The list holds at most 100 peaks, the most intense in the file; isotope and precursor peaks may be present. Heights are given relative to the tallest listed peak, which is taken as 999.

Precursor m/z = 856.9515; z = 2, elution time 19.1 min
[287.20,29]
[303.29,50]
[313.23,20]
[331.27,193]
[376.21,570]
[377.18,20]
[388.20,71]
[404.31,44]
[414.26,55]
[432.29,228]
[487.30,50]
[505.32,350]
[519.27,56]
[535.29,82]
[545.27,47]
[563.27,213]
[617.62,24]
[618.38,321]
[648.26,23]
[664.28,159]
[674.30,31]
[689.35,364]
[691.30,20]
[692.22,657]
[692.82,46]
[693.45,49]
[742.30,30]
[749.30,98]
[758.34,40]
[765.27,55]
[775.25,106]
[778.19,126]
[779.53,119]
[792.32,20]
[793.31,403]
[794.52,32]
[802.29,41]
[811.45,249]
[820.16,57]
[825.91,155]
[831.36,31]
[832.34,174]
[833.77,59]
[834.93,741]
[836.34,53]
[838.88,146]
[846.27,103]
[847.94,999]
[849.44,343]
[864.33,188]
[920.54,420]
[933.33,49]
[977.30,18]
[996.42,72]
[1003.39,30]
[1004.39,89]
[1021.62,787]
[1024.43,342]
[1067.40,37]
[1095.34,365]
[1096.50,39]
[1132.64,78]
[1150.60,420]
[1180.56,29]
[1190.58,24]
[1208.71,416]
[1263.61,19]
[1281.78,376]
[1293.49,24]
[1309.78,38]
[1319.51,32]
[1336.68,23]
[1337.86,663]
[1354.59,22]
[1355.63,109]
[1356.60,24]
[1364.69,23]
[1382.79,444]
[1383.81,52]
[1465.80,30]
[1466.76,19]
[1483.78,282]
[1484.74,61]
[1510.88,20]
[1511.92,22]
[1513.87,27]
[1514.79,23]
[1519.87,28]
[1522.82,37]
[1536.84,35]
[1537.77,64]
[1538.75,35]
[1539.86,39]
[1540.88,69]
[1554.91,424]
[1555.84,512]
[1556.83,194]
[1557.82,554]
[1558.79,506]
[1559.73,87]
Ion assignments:
376.21 y1
505.32 y2
618.38 y3
689.35 y4
849.44 y5
920.54 y6
1021.62 y7
1150.60 y8
1281.78 y9
1382.79 y10
331.27 b1
432.29 b2
563.27 b3
692.22 b4
793.31 b5
864.33 b6
1024.43 b7
1095.34 b8
1208.71 b9
1337.86 b10
487.30 y2-H2O
831.36 y5-H2O
832.34 y5-NH3
1004.39 y7-NH3
1132.64 y8-H2O
1263.61 y9-H2O
1364.69 y10-H2O
414.26 b2-H2O
545.27 b3-H2O
674.30 b4-H2O
775.25 b5-H2O
846.27 b6-H2O
1190.58 b9-H2O
1319.51 b10-H2O
303.29 a1
404.31 a2
535.29 a3
664.28 a4
996.42 a7
1180.56 a9
847.94 prec-H2O++
377.18 y1 isotope
1096.50 b8 isotope
1383.81 y10 isotope
First choice: [TMT6plex]-TTMETAC[Carbamidomethyl]ALEK[TMT6plex]
Posterior probability: 99%
Runners-up: none found
Modifications: a TMT 6/10/11-plex tag on the N-terminus, carbamidomethylation on C7 and a TMT 6/10/11-plex tag on K11; Chemical formula: C66[13C]8H127N15[15N]2O24S2; Theoretical neutral mass: 1711.8890 Da; Precursor error: -0.3 ppm; Backbone bonds with an ion: 10 of 10; Protein match: F-box only protein 22 (Fbxo22, Q78JE5); Protein's organism: Mus musculus; Measured neutral mass: 1711.888 Da; Residues the ladder does not order: none

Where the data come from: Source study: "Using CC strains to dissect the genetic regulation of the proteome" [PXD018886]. Organism: Mus musculus. Liver proteomes from male and female mice of 58 Collaborative Cross inbred strains were profiled to study genetic and sex regulation of protein abundance and map protein QTLs. Samples were multiplexed in twelve TMT11plex sets with a pooled reference channel, each fractionated before LC-MS/MS. Sample conditions: material: liver; strain: Collaborative Cross inbred strains (mixed); mixed: 10 Collaborative Cross mice of both sexes plus pooled reference channel. Cleaved with trypsin. Data were collected with CID fragmentation on Orbitrap Fusion Lumos. MS2 resolution: low (0.5 m/z tolerance).